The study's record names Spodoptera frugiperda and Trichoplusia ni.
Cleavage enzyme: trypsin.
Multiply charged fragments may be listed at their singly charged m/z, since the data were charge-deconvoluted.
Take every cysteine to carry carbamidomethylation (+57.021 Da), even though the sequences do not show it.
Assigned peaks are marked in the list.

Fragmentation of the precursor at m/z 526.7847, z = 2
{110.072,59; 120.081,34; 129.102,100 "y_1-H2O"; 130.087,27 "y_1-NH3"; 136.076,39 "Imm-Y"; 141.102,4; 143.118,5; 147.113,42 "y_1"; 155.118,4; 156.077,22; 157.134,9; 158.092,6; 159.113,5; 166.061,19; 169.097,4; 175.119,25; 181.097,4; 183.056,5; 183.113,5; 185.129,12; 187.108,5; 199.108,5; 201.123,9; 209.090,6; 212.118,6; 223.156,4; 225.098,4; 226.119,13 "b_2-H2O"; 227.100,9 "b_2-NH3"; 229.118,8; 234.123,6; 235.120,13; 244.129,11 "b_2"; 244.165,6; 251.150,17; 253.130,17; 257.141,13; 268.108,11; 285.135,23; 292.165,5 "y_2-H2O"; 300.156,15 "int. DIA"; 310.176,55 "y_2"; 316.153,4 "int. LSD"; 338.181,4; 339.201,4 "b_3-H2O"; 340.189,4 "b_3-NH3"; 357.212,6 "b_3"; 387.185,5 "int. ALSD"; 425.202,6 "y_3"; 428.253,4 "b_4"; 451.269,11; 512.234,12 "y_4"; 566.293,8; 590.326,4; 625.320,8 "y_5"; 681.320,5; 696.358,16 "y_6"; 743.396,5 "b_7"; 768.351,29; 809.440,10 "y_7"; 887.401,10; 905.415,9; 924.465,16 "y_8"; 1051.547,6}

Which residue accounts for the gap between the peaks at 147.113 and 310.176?
The observed gap, 163.063, agrees with the residue mass of tyrosine (Y), 163.063.

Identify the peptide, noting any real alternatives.
KDIALSDYK (confidence 0.99)

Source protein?
thioredoxin-dependent peroxiredoxin (SFRICE_011143, A0A2H1VCM4, Spodoptera frugiperda), residues 121 to 129; the same sequence is also encoded elsewhere (other genes: 1).

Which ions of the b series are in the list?
b2, b3, b4 and b7.

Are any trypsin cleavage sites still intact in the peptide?
Yes: after K1 (1 in all).